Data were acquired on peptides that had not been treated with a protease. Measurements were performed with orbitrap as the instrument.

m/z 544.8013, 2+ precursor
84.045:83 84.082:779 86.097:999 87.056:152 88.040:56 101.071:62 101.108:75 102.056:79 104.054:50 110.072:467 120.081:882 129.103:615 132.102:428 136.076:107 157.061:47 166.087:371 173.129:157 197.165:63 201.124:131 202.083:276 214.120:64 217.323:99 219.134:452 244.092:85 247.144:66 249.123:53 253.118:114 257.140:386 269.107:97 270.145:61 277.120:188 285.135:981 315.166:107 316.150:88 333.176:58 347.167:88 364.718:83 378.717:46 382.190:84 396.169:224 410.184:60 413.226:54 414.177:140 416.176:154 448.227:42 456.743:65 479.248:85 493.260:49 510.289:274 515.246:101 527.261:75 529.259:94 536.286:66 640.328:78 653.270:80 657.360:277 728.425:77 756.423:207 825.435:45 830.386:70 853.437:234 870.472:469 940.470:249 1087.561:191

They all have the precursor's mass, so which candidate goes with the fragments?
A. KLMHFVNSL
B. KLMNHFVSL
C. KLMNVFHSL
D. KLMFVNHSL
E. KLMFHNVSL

Answer: A
Matches among the b and y ions: 9 for A, 4 for B, 4 for C, 4 for D and 5 for E.

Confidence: near certain
Interpreted peaks: 84.082 imm K-NH3, 86.097 imm L/I, 87.056 imm N, 101.108 a_1, 104.054 imm M, 110.072 imm H, 120.081 imm F, 132.102 y_1, 201.124 y_2-H2O, 202.083 int(NS), 214.120 int(VN), 219.134 y_2, 247.144 int(FV), 257.140 int(HF-CO), 269.107 int(MH), 285.135 int(HF), 315.166 y_3-H2O, 316.150 y_3-NH3, 333.176 y_3, 378.717 b_6++, 382.190 int(LMH), 416.176 int(MHF), 479.248 b_8++, 493.260 b_4-NH3, 510.289 b_4, 515.246 int(MHFV), 529.259 int(LMHF), 536.286 precursor-NH3++, 640.328 b_5-NH3, 657.360 b_5, 756.423 b_6, 830.386 y_7-NH3, 853.437 b_7-NH3, 870.472 b_7, 940.470 b_8-NH3